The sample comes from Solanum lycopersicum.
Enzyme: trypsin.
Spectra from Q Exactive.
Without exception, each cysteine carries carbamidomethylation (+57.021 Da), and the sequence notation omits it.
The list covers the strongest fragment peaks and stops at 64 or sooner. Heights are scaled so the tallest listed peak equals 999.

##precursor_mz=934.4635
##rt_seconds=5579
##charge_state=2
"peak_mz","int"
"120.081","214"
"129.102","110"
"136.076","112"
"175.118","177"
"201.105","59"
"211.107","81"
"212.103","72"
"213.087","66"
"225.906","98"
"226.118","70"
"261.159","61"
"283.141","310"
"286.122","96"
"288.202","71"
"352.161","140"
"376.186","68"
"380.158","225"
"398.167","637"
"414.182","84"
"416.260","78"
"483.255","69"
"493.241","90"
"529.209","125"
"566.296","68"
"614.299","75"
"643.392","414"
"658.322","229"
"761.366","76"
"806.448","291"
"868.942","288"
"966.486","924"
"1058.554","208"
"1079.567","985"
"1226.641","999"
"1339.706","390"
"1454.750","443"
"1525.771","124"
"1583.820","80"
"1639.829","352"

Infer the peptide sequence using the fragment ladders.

Neutral mass 1866.912 Da (precursor m/z 934.4635, 2+).

y-ion series, C-terminus onward, starting at 19.018 (water plus a proton):
y1 175.118: +156.100 = R
y2 288.202: +113.084 = L/I
y3 416.260: +128.058 = Q
y? 643.392: +227.132 = a gap that could be A + R, or L/I + N, or Q + V
y? 806.448: +163.056 = Y
y? 966.486: +160.038 = C(+57.02)
y? 1079.567: +113.081 = L/I
y? 1226.641: +147.074 = F
y? 1339.706: +113.065 = L/I
y? 1454.750: +115.044 = D
y? 1525.771: +71.021 = A
y? 1639.829: +114.058 = a mass that would fit N, or G + G
From the final y ion to the whole peptide (MH+): 228.09 = a gap that could be M + P, or N + N

We read the b series from the N-terminus, starting from a proton (1.007):
b? 286.122: +285.115 = a stretch that the mass alone does not identify
b? 414.182: +128.060 = a gap that could be Q, or A + G
b? 529.209: +115.027 = D

Across the two ladders, b 286.122 to the complement of y 1639.829: 57.02 = G
Across the two ladders, b 286.122 to the complement of y 1525.771: 57.03 = G

So far the sequence reads (228.09 Da)GGADLFLCY(227.132 Da)QLR, with masses in place of the unread parts. L = Leu or Ile.

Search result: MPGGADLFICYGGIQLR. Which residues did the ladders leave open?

MP accounts for the 228.09 gap (calc. 228.093).
GGI accounts for the 227.132 gap (calc. 227.127).
Peptide mass: 1866.912 Da (calculated).

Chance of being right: 0.99
Labelled peaks: immonium F 120.081, immonium Y 136.076, y1 175.118, a2 201.105, int PGG 212.103, int LF 261.159, int PGGA 283.141, b3 286.122, y2 288.202, int DLF 376.186, int PGGAD 398.167, b5 414.182, y3 416.260, b6 529.209, y6 643.392, y7 806.448, y16(2+) 868.942, y8 966.486, y9 1079.567, y10 1226.641, y11 1339.706, y12 1454.750, y13 1525.771, y15 1639.829